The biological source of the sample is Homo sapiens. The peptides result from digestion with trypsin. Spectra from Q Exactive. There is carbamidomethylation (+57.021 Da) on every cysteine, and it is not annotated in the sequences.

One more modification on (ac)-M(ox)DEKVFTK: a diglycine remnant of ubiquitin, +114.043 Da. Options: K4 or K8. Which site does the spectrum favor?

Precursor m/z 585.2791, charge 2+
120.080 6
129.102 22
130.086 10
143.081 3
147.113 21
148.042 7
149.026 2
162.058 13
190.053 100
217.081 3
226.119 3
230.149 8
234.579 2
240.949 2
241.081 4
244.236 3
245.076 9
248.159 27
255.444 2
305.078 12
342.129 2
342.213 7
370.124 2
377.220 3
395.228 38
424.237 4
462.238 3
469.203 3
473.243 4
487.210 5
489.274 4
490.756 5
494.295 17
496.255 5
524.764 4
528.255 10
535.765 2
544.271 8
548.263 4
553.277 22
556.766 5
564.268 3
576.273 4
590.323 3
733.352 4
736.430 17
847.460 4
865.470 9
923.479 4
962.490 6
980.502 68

The residue carrying it is K4: (ac)-M(ox)DEK(gg)VFTK. Agreement with y1 at 147.113, y2 at 248.159 and y3 at 395.228 is found for K4 but not for K8.

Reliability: confident, 99%
Fragment annotation:
ion	m/z
y1	147.11
y2	248.16
y3	395.23
y4	494.30
y5	736.43
y6	865.47
y7	980.50
y7^2+	490.76
b1	190.05
b2	305.08
y1-H2O	129.10
y1-NH3	130.09
y2-H2O	230.15
y3-H2O	377.22
y6-H2O	847.46
y6-H2O^2+	424.24
y7-H2O	962.49
b2-CH4SO	241.08
b3-CH4SO	370.12
a1	162.06
prec-CH4SO^2+	553.28
prec-H2O^2+	576.27
DE-CO internal	217.08
DE internal	245.08
K(gg)V internal	342.21
DEK(gg)-H2O internal	469.20
DEK(gg) internal	487.21
K(gg)VFT internal	590.32
Imm-F	120.08